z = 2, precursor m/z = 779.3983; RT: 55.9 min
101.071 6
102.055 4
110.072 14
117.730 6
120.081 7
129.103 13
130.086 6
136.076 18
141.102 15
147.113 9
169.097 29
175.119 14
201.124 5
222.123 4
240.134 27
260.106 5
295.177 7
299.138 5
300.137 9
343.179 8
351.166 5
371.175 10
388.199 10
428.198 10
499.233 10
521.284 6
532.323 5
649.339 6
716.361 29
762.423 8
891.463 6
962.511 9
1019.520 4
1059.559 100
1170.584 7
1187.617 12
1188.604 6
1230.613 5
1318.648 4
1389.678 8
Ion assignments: y1 (175.119), y4 (521.284), y5 (649.339), y6 (762.423), y7 (891.463), y8 (962.511), y9 (1059.559), y10 (1187.617), y11 (1318.648), y12 (1389.678), b2 (169.097), b3 (240.134), b4 (371.175), b5 (499.233), y10-NH3 (1170.584), b3-H2O (222.123), a2 (141.102), a4 (343.179), internal MQ (260.106), internal PAM (300.137), internal PAMQ (428.198), Q immonium (101.071), E immonium (102.055), F immonium (120.081)
Top hit: APAMQPAEIQFAQR
Match confidence: near certain, 99%
Alternative assignments: none found
PTMs: none | Formula: C68H108N20O20S | Mass error: +3.3 ppm | Protein: Ribosomal RNA processing protein 1 homolog B (RRP1B, Q14684) | Protein positions: 2-15 | Neutral mass: 1556.782 Da

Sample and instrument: Taxon: Homo sapiens. Digest: trypsin. MS2 spectra: HCD, acquired on Q Exactive Plus.